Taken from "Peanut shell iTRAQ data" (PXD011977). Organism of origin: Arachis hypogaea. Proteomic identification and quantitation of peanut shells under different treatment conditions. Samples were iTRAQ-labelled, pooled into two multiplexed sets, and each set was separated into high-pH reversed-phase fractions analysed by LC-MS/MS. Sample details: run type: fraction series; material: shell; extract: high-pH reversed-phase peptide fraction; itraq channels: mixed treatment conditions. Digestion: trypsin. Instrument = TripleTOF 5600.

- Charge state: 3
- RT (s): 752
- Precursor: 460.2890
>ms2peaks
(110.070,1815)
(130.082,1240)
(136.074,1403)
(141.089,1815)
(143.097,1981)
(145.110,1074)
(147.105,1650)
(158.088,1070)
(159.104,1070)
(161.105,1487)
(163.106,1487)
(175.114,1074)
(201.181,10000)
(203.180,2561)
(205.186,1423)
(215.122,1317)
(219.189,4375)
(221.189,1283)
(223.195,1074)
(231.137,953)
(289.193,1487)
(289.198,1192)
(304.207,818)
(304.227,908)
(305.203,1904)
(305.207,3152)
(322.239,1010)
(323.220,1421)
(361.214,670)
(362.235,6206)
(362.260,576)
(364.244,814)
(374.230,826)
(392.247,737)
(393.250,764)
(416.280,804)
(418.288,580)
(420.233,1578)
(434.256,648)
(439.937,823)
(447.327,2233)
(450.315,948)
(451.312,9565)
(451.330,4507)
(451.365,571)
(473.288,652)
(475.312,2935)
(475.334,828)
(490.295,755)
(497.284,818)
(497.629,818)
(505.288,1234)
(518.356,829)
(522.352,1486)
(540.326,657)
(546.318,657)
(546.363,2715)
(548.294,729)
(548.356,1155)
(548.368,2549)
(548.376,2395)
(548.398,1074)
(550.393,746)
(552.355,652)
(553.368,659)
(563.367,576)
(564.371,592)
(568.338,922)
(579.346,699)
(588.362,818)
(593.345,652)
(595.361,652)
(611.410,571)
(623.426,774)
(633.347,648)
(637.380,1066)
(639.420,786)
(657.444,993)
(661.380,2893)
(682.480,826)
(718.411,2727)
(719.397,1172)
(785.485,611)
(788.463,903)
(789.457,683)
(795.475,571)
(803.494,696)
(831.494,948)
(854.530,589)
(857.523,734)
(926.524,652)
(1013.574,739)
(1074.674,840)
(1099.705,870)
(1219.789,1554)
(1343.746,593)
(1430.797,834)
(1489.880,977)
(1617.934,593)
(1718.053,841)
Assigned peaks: 362.24 [b1], 447.33 [a2], 451.31 [y1], 475.31 [b2], 518.36 [a3], 546.36 [b3], 548.37 [y2], 661.38 [b4], 718.41 [b5], 803.49 [a6], 831.49 [b6]
Proposed peptide: [+304.2054]-GLADGLPK[+304.2054]
How sure: 99%
Elemental formula: C48[13C]14H107N15[15N]2O17; Explained intensity: 24%; Cleavages seen: 7 of 7; Protein: Mitochondrial phosphate carrier protein (Ahy_B06g084556, A0A444YS77); Residues: 206-213; Species: Arachis hypogaea